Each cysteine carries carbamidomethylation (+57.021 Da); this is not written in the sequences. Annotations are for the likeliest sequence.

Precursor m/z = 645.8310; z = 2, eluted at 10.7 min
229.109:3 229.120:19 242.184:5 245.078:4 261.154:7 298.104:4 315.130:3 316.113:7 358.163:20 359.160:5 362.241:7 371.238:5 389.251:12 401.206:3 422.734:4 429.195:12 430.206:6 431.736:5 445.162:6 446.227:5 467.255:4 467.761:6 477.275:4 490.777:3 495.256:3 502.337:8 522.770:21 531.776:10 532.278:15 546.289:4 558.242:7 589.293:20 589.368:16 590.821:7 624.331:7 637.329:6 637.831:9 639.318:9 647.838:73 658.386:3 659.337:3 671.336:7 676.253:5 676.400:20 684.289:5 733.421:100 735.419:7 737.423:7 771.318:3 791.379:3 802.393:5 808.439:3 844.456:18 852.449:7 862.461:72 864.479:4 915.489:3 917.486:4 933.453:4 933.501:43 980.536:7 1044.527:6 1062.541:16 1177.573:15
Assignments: y3 (261.15), y4 (389.25), y5 (502.34), y6 (589.37), y7 (676.40), y8 (733.42), y9 (862.46), y9++ (431.74), y10 (933.50), y10++ (467.26), y11 (1062.54), y11++ (531.78), y12 (1177.57), y12++ (589.29), b2 (229.12), b3 (358.16), b4 (429.20), b5 (558.24), y4-H2O (371.24), y7-H2O (658.39), y9-H2O (844.46), y9-H2O++ (422.73), y10-H2O (915.49), y11-H2O (1044.53), y11-H2O++ (522.77), b7-H2O (684.29), b8-H2O (771.32), a4 (401.21), internal-DE (245.08), internal-DEA-H2O (298.10), internal-DEA (316.11)
Assignment: LDEAEGSSLKGGK (0.99)
Mass error: +0.9 ppm; Bonds covered: 10 of 12; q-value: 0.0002; Neutral mass: 1289.647 Da

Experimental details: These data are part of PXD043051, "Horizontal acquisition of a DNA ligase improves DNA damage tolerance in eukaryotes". The material is from Adineta vaga. The protein sample was treated with trypsin for digestion. Mass spectrometer: timsTOF Pro.